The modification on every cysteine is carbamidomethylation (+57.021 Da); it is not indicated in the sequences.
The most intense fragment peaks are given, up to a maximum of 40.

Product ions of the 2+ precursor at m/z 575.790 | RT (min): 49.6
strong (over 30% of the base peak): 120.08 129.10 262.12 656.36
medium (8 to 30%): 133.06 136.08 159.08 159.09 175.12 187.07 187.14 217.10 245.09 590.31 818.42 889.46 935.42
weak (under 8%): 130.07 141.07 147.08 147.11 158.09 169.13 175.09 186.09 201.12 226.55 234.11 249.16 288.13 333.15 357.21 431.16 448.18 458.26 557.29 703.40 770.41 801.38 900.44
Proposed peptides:
- FNADIKEVTGG: almost certain, 99%
Explained intensity: 60%; Bond coverage: 7 of 10; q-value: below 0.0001; Protein match: Flagellin (Ferpe_1849, H9UEF6); Protein positions: 145-155; Measured neutral mass: 1149.565 Da; Peptide ends: one end was not made by the enzyme
Peak identities: y2 133.06 | y3 234.11 | y6 590.31 | y7 703.40 | y9 889.46 | b2 262.12 | b3 333.15 | b4 448.18 | b7 818.42 | b2-17 245.09 | b4-17 431.16 | b7-17 801.38 | b8-17 900.44 | internal TG-18 141.07 | internal NA-28 158.09 | internal TG 159.08 | internal NA 186.09 | internal AD 187.07 | internal VT 201.12 | internal DIK 357.21 | internal KEVT 458.26 | Imm-F 120.08

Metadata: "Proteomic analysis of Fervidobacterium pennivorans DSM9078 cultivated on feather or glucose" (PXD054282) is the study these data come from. Source organism: Fervidobacterium pennivorans DSM 9078. Sample conditions: strain: DSM 9078; genome: CP003260. Digestion enzyme: trypsin. Instrument = Orbitrap Exploris 480.